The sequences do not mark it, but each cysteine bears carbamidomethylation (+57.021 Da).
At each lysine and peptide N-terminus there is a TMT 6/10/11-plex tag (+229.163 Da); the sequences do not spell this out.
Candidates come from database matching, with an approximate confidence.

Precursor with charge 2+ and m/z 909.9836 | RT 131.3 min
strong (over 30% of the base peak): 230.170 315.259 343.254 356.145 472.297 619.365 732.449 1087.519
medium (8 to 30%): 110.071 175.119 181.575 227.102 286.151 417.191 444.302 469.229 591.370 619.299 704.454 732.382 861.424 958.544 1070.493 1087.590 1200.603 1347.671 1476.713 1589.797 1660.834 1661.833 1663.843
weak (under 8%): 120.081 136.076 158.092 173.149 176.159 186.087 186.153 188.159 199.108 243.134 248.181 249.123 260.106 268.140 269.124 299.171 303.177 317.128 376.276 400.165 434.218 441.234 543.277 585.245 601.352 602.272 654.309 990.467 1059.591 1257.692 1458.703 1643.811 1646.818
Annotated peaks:
* 120.081 = F immonium
* 158.092 = y1-NH3+
* 175.119 = y1+
* 186.087 = GQ internal
* 199.108 = PE-CO internal
* 227.102 = PE internal
* 230.170 = intact tag
* 243.134 = EI internal
* 260.106 = QM internal
* 286.151 = y2-NH3+
* 299.171 = IGQ internal
* 303.177 = y2+
* 315.259 = a1+
* 317.128 = GQM internal
* 343.254 = b1+
* 356.145 = PEE internal
* 417.191 = y3-NH3+
* 434.218 = y3+
* 444.302 = a2+
* 469.229 = LPEE internal
* 472.297 = b2+
* 591.370 = a3+
* 601.352 = b3-H2O+
* 602.272 = y5-NH3+
* 619.299 = y5+
* 619.365 = b3+
* 654.309 = PEEIGQ internal
* 704.454 = a4+
* 732.382 = y6+
* 732.449 = b4+
* 861.424 = y7+
* 958.544 = b6+
* 990.467 = y8+
* 1059.591 = a7+
* 1070.493 = y9-NH3+
* 1087.519 = y9+
* 1087.590 = b7+
* 1200.603 = y10+
* 1257.692 = b9+
* 1347.671 = y11+
* 1458.703 = y12-H2O+
* 1476.713 = y12+
Candidate: LEFLPEEIGQMQR - near certain, 99%
Chemical formula: C78[13C]4H132N19[15N]O24S
Precursor error: -1.2 ppm
Bonds covered: 12 of 12
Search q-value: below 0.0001
Species: Mus musculus

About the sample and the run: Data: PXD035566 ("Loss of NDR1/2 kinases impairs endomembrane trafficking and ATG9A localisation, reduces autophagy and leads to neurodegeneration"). The material is from Mus musculus. Proteins were cut into peptides with trypsin. Acquired on Orbitrap Eclipse with HCD.